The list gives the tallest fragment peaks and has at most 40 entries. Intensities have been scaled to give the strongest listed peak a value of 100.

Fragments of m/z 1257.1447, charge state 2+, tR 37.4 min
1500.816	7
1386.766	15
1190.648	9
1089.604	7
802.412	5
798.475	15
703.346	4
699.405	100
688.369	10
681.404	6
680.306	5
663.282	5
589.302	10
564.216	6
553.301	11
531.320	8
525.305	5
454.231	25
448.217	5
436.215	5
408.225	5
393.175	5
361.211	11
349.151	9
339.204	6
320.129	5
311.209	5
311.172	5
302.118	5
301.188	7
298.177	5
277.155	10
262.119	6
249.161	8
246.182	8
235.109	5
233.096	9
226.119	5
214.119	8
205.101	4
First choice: TMSFNVGYINPVTYQVPAGIDVK (99%)
Modifications: none; Precursor mass error: +3.0 ppm; Bonds covered: 12 of 22; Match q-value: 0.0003; From protein: Large ribosomal subunit protein uL6 (rplF, A0A0K2G9V7); Position in protein: 102-124
Ions assigned:
1500.816	7 y14
1386.766	15 y13
1190.648	9 y11
1089.604	7 y10
802.412	5 unknown
798.475	15 y8
703.346	4 unknown
699.405	100 y7
688.369	10 PVTYQV internal
681.404	6 y7-H2O
680.306	5 b6
663.282	5 b6-NH3
589.302	10 PVTYQ internal
564.216	6 b5-NH3
553.301	11 PAGIDV internal
531.320	8 y5
525.305	5 unknown
454.231	25 PAGID internal
448.217	5 unknown
436.215	5 unknown
408.225	5 unknown
393.175	5 TYQ internal
361.211	11 y3
349.151	9 SFN internal
339.204	6 PAGI internal
320.129	5 b3
311.209	5 unknown
311.172	5 NPV internal
302.118	5 b3-H2O
301.188	7 unknown
298.177	5 PVT internal
277.155	10 YI internal
262.119	6 FN internal
249.161	8 YI-CO internal
246.182	8 y2
235.109	5 SF internal
233.096	9 b2
226.119	5 PAG internal
214.119	8 NV internal
205.101	4 a2

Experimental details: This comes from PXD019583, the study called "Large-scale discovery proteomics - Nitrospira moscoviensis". The sample analysed here came from Nitrospira moscoviensis. The peptides come from proteins digested with trypsin. The instrument used was Q Exactive.